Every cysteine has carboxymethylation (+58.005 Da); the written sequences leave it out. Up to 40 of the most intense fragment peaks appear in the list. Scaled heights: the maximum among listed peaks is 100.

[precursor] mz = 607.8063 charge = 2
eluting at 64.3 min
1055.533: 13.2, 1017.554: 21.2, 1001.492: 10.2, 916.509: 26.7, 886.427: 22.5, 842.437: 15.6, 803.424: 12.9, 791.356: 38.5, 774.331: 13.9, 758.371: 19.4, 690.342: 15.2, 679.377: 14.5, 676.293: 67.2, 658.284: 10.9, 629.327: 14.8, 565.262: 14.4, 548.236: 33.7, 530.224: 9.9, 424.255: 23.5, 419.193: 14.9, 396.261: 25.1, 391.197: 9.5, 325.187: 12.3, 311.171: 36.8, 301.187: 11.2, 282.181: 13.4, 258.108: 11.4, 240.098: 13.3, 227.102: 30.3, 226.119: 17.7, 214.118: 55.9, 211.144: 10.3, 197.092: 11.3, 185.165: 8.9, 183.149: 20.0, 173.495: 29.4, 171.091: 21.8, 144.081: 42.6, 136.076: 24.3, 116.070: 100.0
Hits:
1. VNPLPTGYEQP (0.99)
Mods: none | Formula: C55H83N13O18 | Monoisotopic mass: 1213.5979 Da | Error: +0.1 ppm | Intensity explained: 69% | Backbone bonds with an ion: 6 of 10 | Observed mass: 1213.598 Da
Interpreted peaks: {"116.070": "y1", "676.293": "y6-H2O", "214.118": "b2", "791.356": "y7", "311.171": "b3", "548.236": "int(PTGYE)", "227.102": "y2-NH3", "396.261": "a4", "136.076": "imm. Y", "424.255": "b4", "886.427": "y8-H2O", "183.149": "int(PL-CO)", "226.119": "y2-H2O", "842.437": "b8", "419.193": "int(PTGY)", "629.327": "int(PLPTGY)", "679.377": "b7", "774.331": "y7-NH3", "240.098": "int(EQ-H2O)", "325.187": "int(NPL)", "258.108": "int(EQ)", "197.092": "b2-NH3", "211.144": "int(PL)", "1001.492": "y9"}

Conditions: organism=Sus scrofa. Conditions of this sample: material: vocal fold; treatment: native (not decellularized). The proteins had been digested by trypsin. Data were collected on Orbitrap Fusion.